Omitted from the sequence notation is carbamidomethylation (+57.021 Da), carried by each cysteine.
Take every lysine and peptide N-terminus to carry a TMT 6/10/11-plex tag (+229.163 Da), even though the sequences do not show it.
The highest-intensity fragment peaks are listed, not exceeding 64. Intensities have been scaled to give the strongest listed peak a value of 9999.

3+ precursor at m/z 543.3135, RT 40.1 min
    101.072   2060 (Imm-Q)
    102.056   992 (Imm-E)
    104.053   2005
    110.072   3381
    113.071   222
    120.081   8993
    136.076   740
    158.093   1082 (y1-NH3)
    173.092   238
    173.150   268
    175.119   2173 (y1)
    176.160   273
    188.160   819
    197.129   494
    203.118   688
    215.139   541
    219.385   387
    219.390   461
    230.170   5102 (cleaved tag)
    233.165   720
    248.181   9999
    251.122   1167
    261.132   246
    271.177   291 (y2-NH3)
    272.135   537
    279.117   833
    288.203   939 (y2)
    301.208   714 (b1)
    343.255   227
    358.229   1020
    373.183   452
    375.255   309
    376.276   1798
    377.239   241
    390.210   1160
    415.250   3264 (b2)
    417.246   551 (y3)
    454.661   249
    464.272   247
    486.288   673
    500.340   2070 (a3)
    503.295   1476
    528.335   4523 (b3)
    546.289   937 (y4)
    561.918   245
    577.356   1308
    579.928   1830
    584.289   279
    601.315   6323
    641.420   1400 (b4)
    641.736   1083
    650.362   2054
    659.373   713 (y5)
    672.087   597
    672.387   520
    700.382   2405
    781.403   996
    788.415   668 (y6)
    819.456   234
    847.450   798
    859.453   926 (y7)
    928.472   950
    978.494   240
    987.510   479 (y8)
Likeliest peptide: ANLLQAEIEELR
Confidence in the match: 99%
Alternative assignments: n/a
Formula: C68[13C]4H123N18[15N]O23; Calculated monoisotopic mass: 1626.9144 Da; Share of listed intensity explained: 32%; Bond coverage: 11 of 11; Observed mass: 1626.919 Da; Order not shown by the fragments: none

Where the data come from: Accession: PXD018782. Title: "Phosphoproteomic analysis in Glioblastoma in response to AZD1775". The sample analysed here came from Homo sapiens. The protease here was trypsin. How were the ions fragmented? By HCD.